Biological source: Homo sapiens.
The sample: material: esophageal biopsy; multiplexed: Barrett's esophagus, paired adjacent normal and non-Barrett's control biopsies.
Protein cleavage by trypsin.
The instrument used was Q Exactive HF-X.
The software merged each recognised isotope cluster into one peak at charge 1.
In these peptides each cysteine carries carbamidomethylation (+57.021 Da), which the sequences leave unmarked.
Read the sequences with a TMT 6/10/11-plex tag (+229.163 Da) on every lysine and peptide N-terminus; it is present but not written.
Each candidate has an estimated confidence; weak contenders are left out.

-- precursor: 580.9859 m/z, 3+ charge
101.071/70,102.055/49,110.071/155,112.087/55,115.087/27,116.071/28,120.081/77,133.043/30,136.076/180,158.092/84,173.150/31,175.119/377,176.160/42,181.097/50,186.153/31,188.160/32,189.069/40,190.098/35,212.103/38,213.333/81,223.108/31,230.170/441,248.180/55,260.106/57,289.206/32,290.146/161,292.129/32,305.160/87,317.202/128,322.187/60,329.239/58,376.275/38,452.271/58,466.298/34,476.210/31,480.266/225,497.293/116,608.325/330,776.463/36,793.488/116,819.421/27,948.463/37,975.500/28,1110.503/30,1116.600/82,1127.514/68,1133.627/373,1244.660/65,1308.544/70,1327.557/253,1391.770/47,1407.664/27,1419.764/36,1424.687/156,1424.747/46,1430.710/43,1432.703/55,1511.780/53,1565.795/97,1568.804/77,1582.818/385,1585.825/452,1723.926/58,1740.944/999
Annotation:
175.119	y1
322.187	y2
793.488	y4
1133.627	y7
1424.747	y9
317.202	b1
480.266	b2
608.325	b3
819.421	b5
948.463	b6
1419.764	b8
158.092	y1-NH3
305.160	y2-NH3
776.463	y4-NH3
1116.600	y7-NH3
1244.660	y8-NH3
289.206	a1
452.271	a2
1391.770	a8
1740.944	precursor
101.071	imm. Q
102.055	imm. E
112.087	imm. R-NH3
120.081	imm. F
136.076	imm. Y
230.170	intact tag
Leading candidate: SYQPNENKFR, probability 99%
Calculated monoisotopic mass: 1739.9361 Da
Precursor error: -0.1 ppm
Intensity explained: 57%
Bond coverage: 7 of 9
Organism: Homo sapiens
Precursor neutral mass: 1739.936 Da
Residues the ladder does not order: P4-N5, N7-K8